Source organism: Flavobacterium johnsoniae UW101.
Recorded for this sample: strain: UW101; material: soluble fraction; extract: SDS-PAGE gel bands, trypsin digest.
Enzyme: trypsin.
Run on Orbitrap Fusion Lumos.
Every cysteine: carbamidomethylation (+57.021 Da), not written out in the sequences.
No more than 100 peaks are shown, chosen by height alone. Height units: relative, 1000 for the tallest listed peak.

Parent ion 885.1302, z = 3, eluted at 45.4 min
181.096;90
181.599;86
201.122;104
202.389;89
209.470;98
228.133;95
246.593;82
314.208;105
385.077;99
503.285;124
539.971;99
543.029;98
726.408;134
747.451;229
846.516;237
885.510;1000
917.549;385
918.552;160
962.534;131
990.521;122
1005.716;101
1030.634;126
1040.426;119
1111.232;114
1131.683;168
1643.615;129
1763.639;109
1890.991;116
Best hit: DIDRIITYCEKDTIAVAQIFLR
Confidence in the match: strong, 90%
Modified residues: only the fixed ones | Mass error: -9.7 ppm | Bonds covered: 7 of 21 | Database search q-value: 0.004 | Protein match: Predicted 3'-5' exonuclease PolB-like domain-containing protein (Fjoh_0877, A5FLK2) | Residues: 201-222 | Observed mass: 2652.369 Da | Residues whose order the peaks leave open: D1-I6, T7-Y8, C9-D12, A17-R22
Labelled peaks: a2 at 201.122 | b6 at 726.408 | y6 at 747.451 | y7 at 846.516 | y8 at 917.549 | y8 iso1 at 918.552 | b8 at 990.521 | y9 at 1030.634 | y10 at 1131.683